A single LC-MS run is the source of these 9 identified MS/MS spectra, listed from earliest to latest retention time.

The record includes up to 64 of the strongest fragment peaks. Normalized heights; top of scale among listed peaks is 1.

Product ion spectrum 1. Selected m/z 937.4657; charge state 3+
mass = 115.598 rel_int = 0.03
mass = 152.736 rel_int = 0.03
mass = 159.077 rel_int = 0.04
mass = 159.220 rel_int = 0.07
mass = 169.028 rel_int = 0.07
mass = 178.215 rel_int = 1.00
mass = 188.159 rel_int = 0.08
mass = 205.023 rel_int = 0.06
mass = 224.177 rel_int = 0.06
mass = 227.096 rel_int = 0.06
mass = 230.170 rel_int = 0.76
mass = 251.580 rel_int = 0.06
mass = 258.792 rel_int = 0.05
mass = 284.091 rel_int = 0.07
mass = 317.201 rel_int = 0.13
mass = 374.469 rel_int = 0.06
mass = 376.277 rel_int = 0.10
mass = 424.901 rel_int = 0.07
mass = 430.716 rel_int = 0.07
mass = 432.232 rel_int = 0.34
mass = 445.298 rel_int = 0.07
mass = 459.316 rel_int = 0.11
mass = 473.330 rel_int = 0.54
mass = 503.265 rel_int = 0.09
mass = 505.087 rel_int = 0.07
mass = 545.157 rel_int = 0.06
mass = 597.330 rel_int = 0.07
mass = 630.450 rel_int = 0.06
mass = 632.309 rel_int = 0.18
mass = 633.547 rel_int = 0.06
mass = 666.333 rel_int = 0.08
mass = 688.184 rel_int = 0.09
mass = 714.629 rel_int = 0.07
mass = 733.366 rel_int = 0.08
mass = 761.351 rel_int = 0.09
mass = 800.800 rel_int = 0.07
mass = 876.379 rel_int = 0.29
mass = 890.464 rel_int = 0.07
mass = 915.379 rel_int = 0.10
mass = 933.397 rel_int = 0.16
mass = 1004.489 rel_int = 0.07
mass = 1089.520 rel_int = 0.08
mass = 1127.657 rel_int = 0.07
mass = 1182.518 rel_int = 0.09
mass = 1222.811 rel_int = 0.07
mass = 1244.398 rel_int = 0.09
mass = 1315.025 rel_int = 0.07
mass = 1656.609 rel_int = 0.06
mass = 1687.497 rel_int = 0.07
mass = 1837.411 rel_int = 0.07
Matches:
1. [+229.1629]-SDAEEDGVTGSQDEEDSK[+229.1629]PK[+229.1629] (confidence 99%)
Protein match: Calnexin (Canx, P35564)
Stretches of unproven order: V8-D16, S17-K18
Annotation:
230.17: tag ion
473.33: y2
432.23: b2
876.38: b6
632.31: b4
933.40: b7
317.20: b1
459.32: y4^2
376.28: y1
915.38: b7-H2O
761.35: b5
503.27: b3

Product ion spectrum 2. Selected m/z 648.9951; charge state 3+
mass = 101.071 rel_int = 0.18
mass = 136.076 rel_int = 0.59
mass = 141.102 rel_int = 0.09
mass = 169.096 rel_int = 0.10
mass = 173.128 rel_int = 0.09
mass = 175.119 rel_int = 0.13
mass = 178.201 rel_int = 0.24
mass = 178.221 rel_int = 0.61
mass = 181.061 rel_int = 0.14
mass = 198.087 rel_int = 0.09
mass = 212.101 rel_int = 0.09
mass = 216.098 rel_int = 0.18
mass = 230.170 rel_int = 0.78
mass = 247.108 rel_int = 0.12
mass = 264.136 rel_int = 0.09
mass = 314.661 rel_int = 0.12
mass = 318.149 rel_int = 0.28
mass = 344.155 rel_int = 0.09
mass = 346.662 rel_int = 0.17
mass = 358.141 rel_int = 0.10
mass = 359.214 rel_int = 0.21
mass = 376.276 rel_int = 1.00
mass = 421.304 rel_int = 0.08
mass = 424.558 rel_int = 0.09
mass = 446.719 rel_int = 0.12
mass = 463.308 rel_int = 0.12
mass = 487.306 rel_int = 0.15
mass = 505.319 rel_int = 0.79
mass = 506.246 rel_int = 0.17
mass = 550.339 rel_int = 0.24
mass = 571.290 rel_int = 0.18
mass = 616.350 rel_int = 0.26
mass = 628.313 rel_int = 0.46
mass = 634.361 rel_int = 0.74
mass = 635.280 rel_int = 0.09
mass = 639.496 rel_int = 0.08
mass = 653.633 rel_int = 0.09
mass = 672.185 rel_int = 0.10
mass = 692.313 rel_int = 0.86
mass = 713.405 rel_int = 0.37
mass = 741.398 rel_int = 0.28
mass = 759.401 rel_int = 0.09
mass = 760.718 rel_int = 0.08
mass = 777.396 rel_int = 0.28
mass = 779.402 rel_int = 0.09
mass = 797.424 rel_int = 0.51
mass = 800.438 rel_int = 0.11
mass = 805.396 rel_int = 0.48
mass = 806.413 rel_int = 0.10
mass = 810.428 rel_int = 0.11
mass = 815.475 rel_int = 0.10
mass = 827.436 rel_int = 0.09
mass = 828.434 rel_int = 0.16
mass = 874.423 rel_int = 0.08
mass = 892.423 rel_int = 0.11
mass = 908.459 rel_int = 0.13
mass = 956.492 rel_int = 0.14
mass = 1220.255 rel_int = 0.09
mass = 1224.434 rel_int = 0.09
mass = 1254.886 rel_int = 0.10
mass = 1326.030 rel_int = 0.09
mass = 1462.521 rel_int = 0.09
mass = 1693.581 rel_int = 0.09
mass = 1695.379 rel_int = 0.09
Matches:
1. [+229.1629]-EM[+15.9949]EGLSQQYEEK[+229.1629] (confidence 99%)
Protein match: Myosin-11 (Myh11, O08638)
Stretches of unproven order: E3-G4
Annotation:
376.28: y1
692.31: b4
505.32: y2
230.17: tag ion
634.36: y3
136.08: Y immonium
797.42: y4
805.40: b5
628.31: b4-CH4SO
741.40: b5-CH4SO
777.40: a5
616.35: y3-H2O
359.21: b1
216.10: int SQ
101.07: Q immonium
571.29: b3-CH4SO
506.25: b2
828.43: b6-CH4SO
487.31: y2-H2O
956.49: b7-CH4SO
908.46: y5-NH3
892.42: b6
198.09: int SQ-H2O
344.16: int SQQ
874.42: b6-H2O

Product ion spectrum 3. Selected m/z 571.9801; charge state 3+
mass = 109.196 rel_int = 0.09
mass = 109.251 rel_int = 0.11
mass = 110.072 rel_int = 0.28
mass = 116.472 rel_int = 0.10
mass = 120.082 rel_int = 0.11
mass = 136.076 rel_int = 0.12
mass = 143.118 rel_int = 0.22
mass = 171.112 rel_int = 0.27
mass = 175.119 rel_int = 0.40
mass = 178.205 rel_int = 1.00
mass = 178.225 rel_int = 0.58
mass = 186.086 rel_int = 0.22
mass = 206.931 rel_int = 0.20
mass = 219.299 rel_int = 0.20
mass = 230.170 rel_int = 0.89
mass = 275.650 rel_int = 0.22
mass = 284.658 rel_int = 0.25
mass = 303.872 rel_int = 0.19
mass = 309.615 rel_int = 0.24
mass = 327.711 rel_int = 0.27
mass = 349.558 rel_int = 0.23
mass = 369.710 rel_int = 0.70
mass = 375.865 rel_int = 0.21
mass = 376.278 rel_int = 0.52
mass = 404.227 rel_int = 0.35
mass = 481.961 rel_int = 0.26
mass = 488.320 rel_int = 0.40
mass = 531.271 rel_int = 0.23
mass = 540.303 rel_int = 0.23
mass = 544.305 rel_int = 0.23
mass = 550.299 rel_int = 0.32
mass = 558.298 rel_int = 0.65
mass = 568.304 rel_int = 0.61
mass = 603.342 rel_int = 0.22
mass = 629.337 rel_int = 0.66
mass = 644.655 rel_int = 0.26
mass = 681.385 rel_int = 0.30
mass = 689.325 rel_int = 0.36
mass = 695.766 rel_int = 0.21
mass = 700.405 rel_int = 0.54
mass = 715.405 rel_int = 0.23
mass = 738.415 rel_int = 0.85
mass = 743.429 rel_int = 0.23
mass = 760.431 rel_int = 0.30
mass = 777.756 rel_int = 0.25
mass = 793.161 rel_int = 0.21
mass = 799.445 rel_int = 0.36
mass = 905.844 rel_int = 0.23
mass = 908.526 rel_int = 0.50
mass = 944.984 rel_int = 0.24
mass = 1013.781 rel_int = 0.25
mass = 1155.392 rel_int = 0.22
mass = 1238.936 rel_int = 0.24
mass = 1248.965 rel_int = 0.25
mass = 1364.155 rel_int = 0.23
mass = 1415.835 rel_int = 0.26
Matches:
1. [+229.1629]-HGGSLGLGLAAM[+15.9949]GTAR (confidence 90%)
Protein match: 26S proteasome non-ATPase regulatory subunit 1 (Psmd1, Q3TXS7)
Stretches of unproven order: H1-S4, L7-G8, L9-M12, G13-A15
Annotation:
230.17: tag ion
738.42: b6
369.71: b6^2
629.34: y7-CH4SO
558.30: y6-CH4SO
568.30: b4
908.53: b8
175.12: y1
799.45: y9-CH4SO
404.23: y4
550.30: b4-H2O
681.39: b5
110.07: H immonium
284.66: b4^2
275.65: b4-H2O^2

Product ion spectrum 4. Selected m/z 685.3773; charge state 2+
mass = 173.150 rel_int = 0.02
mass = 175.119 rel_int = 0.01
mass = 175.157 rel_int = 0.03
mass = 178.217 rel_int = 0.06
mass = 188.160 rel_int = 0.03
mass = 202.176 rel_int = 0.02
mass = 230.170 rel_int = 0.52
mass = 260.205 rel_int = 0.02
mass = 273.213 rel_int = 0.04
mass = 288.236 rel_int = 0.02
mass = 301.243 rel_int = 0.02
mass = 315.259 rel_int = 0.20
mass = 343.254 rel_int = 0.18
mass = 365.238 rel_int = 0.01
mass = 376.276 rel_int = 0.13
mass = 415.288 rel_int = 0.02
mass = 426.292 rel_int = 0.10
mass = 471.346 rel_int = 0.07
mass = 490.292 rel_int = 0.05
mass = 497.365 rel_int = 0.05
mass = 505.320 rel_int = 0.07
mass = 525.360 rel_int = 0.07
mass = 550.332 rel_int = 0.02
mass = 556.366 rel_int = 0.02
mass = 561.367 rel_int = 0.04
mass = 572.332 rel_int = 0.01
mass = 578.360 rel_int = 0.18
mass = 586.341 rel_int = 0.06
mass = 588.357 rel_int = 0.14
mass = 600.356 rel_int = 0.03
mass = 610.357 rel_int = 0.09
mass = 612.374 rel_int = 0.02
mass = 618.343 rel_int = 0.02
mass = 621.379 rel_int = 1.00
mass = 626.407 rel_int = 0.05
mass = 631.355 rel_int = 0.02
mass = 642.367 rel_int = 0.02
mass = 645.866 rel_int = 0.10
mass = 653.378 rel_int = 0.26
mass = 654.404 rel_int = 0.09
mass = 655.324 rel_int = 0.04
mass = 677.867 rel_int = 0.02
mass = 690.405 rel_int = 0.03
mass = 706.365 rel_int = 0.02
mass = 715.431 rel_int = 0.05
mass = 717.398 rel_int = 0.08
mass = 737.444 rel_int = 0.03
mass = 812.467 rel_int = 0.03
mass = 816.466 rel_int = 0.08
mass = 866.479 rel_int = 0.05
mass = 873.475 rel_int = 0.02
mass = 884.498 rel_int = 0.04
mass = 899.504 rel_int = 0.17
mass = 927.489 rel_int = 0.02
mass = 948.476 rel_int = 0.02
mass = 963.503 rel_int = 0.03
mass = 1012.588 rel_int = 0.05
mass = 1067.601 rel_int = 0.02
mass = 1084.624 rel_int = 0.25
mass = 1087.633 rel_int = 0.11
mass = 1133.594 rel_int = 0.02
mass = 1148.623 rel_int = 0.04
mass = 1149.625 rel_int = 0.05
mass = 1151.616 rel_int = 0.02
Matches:
1. [+229.1629]-LM[+15.9949]VEM[+15.9949]EK[+229.1629] (confidence 90%)
Protein match: Creatine kinase M-type (Ckm, P07310)
Stretches of unproven order: V3-M5
Annotation:
230.17: tag ion
653.38: precursor-CH4SO^2
315.26: a1
343.25: b1
588.36: y3-CH4SO
376.28: y1
426.29: b2-CH4SO
654.40: b4-CH4SO
717.40: y4-CH4SO
816.47: y5-CH4SO
525.36: b3-CH4SO
505.32: y2
490.29: b2
561.37: a3
963.50: y6-CH4SO

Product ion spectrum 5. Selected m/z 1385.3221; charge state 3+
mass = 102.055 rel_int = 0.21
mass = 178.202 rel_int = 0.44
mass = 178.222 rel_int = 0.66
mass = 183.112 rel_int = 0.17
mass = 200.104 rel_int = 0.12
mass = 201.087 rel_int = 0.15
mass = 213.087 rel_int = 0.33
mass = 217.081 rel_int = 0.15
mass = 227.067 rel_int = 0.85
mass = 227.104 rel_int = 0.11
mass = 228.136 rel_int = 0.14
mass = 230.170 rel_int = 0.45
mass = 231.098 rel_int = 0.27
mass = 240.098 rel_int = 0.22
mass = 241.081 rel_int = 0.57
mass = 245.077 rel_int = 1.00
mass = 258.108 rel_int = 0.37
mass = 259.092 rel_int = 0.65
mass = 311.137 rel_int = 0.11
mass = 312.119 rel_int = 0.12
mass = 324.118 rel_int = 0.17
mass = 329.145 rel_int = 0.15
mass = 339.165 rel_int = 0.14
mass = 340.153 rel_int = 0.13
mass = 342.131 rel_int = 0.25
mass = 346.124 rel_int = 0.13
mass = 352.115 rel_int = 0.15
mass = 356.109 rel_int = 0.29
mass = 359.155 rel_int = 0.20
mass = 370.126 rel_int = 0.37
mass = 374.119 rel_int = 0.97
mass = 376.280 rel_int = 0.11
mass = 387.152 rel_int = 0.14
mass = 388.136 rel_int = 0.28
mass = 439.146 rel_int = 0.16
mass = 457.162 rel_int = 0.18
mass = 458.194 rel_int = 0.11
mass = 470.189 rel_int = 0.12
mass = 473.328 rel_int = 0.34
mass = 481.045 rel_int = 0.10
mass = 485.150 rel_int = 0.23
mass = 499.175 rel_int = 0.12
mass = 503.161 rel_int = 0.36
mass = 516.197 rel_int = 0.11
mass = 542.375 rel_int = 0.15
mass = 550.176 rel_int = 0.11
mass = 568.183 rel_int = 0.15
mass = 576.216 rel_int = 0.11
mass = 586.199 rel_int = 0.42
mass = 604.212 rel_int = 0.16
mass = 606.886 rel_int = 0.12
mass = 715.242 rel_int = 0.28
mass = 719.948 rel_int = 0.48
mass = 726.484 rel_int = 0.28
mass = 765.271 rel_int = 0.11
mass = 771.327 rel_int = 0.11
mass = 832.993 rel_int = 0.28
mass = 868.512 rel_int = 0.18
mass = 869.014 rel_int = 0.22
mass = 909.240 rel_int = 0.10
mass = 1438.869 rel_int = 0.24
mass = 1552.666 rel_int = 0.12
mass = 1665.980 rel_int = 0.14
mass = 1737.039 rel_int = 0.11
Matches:
1. [+42.0106]-SDEETEQVEEEAQEEEVQEEAPEPEEK[+229.1629]PRPK[+229.1629] (confidence 90%)
Protein match: Isoform B3e17 of Troponin T, fast skeletal muscle (Tnnt3, Q9QZ47-10)
Stretches of unproven order: S1-D2, E6-E20, P22-E23, P24-E25, P28-R29
Annotation:
245.08: b2
374.12: b3
227.07: b2-H2O
259.09: int EE
241.08: int EE-H2O
719.95: y8^2
230.17: tag ion
586.20: b5-H2O
258.11: int EQ
370.13: int EEE-H2O
503.16: b4
473.33: y2
213.09: int ET-H2O
356.11: b3-H2O
715.24: b6-H2O
388.14: int EEE
726.48: y4
832.99: y10^2
231.10: int ET
1438.87: y8
485.15: b4-H2O
240.10: int EQ-H2O
869.01: y11^2 13C
102.06: a1
359.16: int TEQ
868.51: y11^2
604.21: b5
542.38: y5^2
217.08: a2
329.15: int EAQ
201.09: int EA
228.14: int QV
387.15: int QEE
346.12: a3
200.10: int AQ
606.89: y6^2
311.14: int EAQ-H2O
576.22: a5
227.10: int PE
516.20: int QEEE
376.28: y1

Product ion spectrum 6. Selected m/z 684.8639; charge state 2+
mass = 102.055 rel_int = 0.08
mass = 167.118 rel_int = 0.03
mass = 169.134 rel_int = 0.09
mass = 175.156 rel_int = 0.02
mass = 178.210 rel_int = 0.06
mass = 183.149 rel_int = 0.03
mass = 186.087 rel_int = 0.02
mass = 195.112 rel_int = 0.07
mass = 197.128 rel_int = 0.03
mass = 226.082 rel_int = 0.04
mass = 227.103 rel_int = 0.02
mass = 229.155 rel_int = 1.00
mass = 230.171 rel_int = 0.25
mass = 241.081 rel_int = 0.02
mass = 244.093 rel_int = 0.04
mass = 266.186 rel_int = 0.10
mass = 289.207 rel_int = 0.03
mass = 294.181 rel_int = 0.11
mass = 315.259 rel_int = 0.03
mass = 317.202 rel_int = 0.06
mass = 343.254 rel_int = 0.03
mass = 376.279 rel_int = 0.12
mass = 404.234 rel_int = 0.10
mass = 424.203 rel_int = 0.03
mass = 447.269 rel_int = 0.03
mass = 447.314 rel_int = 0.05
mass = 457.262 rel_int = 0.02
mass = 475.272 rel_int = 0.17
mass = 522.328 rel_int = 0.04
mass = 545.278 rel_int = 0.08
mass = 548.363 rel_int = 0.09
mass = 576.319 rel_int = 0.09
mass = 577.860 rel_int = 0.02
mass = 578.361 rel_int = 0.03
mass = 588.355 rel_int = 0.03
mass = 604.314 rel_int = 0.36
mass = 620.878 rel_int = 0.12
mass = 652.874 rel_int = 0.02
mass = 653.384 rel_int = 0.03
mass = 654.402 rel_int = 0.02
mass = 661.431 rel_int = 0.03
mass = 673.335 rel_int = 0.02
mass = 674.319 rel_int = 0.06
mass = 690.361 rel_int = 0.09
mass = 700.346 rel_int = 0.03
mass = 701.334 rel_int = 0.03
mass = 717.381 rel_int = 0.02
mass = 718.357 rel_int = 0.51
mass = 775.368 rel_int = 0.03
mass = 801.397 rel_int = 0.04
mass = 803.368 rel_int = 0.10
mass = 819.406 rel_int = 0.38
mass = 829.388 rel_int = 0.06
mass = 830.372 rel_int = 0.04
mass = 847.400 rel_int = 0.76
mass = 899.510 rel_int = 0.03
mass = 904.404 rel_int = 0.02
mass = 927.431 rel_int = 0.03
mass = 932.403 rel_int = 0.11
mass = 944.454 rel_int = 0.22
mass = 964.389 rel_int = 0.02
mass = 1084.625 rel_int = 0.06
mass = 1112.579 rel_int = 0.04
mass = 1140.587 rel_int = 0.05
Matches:
1. [+229.1629]-SSQNEAM[+15.9949]K[+229.1629] (confidence 85%)
Protein match: Vomeronasal type-1 receptor (Vmn1r90, A0A087WR36)
Stretches of unproven order: Q3-E5, A6-M7
Annotation:
230.17: tag ion
376.28: y1
404.23: b2
102.06: E immonium
317.20: b1
829.39: b6-NH3
289.21: a1
775.37: b5

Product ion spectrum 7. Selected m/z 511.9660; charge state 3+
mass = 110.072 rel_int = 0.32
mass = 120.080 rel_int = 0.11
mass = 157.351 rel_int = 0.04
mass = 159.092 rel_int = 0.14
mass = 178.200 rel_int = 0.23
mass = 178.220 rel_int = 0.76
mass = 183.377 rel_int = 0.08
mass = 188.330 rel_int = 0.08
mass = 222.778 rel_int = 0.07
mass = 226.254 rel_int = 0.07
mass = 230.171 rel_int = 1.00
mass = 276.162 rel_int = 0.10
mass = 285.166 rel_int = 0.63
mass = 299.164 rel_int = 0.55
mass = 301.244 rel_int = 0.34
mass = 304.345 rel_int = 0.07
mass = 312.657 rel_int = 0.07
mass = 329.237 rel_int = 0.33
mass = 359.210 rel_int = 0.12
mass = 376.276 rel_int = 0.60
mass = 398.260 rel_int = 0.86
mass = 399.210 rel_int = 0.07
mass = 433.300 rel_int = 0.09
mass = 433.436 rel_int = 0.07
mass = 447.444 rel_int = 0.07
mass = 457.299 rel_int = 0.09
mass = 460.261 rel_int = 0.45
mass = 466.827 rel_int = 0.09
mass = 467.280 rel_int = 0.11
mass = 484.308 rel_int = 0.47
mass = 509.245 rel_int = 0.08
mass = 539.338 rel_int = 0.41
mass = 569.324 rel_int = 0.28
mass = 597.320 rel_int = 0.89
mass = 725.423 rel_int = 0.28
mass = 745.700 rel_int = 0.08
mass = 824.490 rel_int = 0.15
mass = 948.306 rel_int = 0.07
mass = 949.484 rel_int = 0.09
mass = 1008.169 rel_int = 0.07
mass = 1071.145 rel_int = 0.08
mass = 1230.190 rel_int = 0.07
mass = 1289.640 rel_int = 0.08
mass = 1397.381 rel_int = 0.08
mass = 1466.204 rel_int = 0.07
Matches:
1. [+229.1629]-ETHIVWYK[+229.1629] (confidence 99%)
Protein match: Myomesin-1 (Myom1, Q62234)
Stretches of unproven order: none
Annotation:
230.17: tag ion
597.32: b3
376.28: y1
299.16: b3^2
460.26: b2
539.34: y2
110.07: H immonium
725.42: y3
569.32: a3
824.49: y4
159.09: W immonium
359.21: b1

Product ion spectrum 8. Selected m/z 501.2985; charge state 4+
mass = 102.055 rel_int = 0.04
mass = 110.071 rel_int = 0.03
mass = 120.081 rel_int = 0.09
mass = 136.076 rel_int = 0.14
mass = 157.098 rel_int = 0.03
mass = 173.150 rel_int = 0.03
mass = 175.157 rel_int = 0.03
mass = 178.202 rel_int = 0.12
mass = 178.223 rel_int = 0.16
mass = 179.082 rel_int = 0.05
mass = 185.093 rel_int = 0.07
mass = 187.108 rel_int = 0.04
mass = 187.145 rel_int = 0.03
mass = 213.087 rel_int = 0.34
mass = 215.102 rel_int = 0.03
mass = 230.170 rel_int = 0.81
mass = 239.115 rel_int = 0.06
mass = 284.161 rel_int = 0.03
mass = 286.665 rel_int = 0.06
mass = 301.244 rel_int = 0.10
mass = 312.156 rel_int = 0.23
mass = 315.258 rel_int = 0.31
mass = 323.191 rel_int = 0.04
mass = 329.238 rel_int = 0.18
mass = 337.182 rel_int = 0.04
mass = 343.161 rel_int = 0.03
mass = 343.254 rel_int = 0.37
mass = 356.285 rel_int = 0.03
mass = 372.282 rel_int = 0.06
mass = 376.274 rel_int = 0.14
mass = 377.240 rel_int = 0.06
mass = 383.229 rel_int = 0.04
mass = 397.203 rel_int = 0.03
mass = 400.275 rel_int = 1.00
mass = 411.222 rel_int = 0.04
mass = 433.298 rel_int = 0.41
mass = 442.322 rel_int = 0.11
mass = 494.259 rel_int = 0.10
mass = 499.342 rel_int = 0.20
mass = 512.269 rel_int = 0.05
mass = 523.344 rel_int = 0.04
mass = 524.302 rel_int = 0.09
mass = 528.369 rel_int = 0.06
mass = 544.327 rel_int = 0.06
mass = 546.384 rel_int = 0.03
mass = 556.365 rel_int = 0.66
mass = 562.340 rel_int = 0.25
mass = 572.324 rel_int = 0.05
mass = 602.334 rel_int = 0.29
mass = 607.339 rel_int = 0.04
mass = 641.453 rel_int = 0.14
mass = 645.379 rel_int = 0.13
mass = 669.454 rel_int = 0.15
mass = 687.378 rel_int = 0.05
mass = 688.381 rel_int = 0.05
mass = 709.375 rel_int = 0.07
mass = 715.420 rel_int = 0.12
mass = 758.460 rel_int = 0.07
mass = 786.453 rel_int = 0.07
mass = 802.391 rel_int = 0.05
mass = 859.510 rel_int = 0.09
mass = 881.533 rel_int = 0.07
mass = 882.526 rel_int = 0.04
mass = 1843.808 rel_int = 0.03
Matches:
1. [+229.1629]-VIGGLPDVVTIM[+15.9949]EGK[+229.1629] (confidence 99%)
Protein match: Myomesin 2 (Myom2, Q14BI5)
Stretches of unproven order: P6-D7, V8-I11
Annotation:
230.17: tag ion
556.37: b4
433.30: y2
562.34: y3
312.16: int PDV
499.34: b3
329.24: b1
669.45: b5
641.45: a5
376.27: y1
645.38: y4-CH4SO
442.32: b2
301.24: a1
859.51: y6-CH4SO
881.53: b7
709.38: y4
758.46: y5-CH4SO
528.37: a4
544.33: y3-H2O
512.27: int PDVVT
102.06: E immonium
411.22: int PDVV

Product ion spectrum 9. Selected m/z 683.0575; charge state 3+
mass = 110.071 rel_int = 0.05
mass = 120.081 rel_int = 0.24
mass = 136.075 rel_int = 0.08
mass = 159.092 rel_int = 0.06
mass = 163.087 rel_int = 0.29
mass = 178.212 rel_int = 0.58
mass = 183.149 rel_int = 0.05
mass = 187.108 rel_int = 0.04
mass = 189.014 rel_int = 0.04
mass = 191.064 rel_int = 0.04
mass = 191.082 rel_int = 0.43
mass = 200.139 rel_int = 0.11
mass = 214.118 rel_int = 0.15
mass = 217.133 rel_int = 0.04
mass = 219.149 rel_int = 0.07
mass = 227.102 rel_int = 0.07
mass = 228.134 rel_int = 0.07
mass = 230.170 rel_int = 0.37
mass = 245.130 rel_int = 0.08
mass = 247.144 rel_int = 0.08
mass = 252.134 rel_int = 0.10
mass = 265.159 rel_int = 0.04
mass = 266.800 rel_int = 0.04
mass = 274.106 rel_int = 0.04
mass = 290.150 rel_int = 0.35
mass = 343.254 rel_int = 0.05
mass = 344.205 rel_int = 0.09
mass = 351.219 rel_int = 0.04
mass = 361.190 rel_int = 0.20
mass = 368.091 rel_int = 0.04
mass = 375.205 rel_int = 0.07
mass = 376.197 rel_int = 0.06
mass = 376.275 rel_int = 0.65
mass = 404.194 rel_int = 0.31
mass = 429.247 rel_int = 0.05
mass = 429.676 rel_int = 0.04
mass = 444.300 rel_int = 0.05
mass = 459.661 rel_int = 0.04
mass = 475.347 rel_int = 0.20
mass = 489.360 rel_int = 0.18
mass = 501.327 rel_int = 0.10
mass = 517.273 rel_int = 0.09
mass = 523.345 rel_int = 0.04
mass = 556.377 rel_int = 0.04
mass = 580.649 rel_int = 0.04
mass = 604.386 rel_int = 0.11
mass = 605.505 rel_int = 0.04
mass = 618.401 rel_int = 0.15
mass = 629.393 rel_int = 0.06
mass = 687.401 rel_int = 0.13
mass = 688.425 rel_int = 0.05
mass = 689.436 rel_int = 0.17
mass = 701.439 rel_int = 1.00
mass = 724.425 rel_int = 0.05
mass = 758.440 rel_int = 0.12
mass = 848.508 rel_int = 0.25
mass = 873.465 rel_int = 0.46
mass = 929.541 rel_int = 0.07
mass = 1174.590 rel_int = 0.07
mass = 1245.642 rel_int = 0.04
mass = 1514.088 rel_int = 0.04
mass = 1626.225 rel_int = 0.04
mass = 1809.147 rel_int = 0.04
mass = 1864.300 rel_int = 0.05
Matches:
1. [+229.1629]-LTGWADVSDALAELK[+229.1629] (confidence 99%)
Protein match: Solute carrier family 2, facilitated glucose transporter member 4 (Slc2a4, P14142)
Stretches of unproven order: V7-D9
Annotation:
376.28: y1
873.47: b6
230.17: tag ion
489.36: y2
689.44: y4
618.40: y3
687.40: b4
758.44: b5
501.33: b3
1174.59: b9
159.09: W immonium
343.25: b1
444.30: b2
1245.64: b10

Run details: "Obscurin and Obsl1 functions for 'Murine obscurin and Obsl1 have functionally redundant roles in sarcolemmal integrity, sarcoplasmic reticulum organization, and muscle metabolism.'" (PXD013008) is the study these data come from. The sample derives from Mus musculus. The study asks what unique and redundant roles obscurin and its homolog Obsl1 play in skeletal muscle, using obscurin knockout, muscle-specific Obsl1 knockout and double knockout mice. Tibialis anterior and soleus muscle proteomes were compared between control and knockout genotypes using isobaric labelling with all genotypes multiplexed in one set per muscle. The sample: run type: fraction series; material: tibialis anterior muscle. Proteolysis was carried out with trypsin. Instrument: LTQ Orbitrap Elite (fragmentation by HCD).